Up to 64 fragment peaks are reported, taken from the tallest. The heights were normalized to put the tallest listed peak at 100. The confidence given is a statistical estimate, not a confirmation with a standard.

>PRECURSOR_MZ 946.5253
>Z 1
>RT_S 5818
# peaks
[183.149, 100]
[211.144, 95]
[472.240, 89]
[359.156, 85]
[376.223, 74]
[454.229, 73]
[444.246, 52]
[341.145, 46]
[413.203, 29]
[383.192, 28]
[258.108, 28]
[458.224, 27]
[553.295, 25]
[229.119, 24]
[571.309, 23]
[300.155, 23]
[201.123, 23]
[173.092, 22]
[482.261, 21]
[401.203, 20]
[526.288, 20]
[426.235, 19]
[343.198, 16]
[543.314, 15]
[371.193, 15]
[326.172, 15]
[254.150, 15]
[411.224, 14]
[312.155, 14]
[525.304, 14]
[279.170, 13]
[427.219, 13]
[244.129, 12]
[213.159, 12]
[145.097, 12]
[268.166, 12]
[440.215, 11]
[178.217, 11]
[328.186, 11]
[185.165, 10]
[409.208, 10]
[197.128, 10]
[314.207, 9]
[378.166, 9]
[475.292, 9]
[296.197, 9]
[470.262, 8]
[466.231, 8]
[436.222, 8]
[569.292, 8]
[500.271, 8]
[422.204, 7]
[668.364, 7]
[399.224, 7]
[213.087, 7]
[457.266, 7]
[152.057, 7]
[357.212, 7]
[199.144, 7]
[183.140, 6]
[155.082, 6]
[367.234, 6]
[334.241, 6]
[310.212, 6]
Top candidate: TAADLVPIF (high)
Modifications: none
Elemental formula: C45H71N9O13
Bond coverage: 6 of 8
Protein: Serine/threonine-protein phosphatase 4 regulatory subunit 1 (PPP4R1, Q8TF05)
Protein positions: 699-707
Taxon: Homo sapiens
Stretches of unproven order: T1-A2, I8-F9
Assignments: 472.240: b5+; 359.156: b4+; 376.223: y3+; 454.229: b5-H2O+; 444.246: a5+; 341.145: b4-H2O+; 258.108: int AAD; 553.295: b6-H2O+; 571.309: b6+; 300.155: int ADL; 173.092: b2+; 543.314: a6+; 371.193: int AADL; 279.170: y2+; 244.129: b3+; 145.097: a2+; 328.186: int DLV; 475.292: y4+; 668.364: b7+; 399.224: int ADLV; 310.212: int LVP

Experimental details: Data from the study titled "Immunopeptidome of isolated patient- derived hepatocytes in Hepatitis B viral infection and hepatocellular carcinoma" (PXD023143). Organism(s): Homo sapiens. Experimental condition: extract: HLA-I bound peptides (immunoprecipitation). No digest: the peptides were measured without adding a protease. Instrument: Orbitrap Fusion Lumos, HCD.